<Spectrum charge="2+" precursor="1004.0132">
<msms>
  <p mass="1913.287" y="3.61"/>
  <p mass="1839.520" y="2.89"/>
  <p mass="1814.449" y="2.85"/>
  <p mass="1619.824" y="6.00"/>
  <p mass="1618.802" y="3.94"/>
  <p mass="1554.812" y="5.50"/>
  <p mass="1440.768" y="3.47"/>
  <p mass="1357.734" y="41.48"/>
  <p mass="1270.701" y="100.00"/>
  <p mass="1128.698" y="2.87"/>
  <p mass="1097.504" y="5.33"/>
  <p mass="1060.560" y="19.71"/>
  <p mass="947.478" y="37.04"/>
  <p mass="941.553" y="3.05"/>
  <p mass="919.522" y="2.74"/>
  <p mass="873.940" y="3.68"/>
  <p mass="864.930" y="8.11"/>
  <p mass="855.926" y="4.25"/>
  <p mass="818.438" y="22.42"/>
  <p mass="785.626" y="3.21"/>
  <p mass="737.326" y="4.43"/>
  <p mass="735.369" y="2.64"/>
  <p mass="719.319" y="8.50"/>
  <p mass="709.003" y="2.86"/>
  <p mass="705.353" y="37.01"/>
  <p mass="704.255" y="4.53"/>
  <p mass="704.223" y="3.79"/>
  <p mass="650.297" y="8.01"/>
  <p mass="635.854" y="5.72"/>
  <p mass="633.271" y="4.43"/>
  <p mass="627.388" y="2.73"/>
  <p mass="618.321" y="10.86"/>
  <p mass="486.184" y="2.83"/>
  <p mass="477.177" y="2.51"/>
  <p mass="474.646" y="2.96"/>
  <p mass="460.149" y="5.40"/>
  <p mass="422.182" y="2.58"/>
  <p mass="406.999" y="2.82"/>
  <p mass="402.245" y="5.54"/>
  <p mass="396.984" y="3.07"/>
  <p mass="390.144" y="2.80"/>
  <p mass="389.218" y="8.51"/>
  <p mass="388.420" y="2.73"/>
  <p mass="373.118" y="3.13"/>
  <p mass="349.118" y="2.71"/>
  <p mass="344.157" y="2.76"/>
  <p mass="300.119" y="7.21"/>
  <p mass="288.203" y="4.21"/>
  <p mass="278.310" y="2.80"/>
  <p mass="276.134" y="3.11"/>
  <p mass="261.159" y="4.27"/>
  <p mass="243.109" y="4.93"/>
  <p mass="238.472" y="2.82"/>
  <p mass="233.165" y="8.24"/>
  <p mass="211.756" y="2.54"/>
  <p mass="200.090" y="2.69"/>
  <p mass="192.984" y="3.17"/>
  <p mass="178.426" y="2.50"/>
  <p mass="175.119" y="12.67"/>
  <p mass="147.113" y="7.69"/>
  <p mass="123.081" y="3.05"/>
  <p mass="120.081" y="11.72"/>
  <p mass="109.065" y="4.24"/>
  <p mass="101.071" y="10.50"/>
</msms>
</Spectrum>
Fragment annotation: y11 = 1270.701; y12 = 1357.734; y6 = 705.353; y7 = 818.438; b9 = 1060.560; y1 = 175.119; imm F = 120.081; y5 = 618.321; imm Q = 101.071; b3 = 389.218; b6-H2O = 719.319; a2 = 233.165; y15-H2O²⁺ = 864.930; b5 = 650.297; y11²⁺ = 635.854; y3 = 402.245; y14-CH4SO = 1554.812; int QN = 243.109; b5-NH3 = 633.271; b6 = 737.326; b2 = 261.159; y2 = 288.203; y14 = 1618.802; y15²⁺ = 873.940; y13-CH4SO = 1440.768; int FQ = 276.134; int QNM(ox) = 390.144; int NM(ox)S = 349.118; int QNM(ox)S = 477.177
Peptide matches:
1. IFQNM(ox)SPLLELSSENLR (very strong, 99%)
Molecular formula: C87H143N23O29S
Calculated mass: 2006.0143 Da
Precursor mass error: -1.2 ppm
Share of listed intensity explained: 70%
Cleavages seen: 11 of 16
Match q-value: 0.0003
Precursor neutral mass: 2006.012 Da

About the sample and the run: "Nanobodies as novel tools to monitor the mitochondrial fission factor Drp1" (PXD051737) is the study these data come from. Source organism: Homo sapiens. Sample conditions: strain: HEK293; material: cell lysate pull-down (bound fraction); extract: nanotrap immunoprecipitation. Digested with trypsin. Data acquired on Q Exactive HF. These are deconvoluted peaks, so an ion of higher charge, the precursor included, can appear at its 1+ m/z.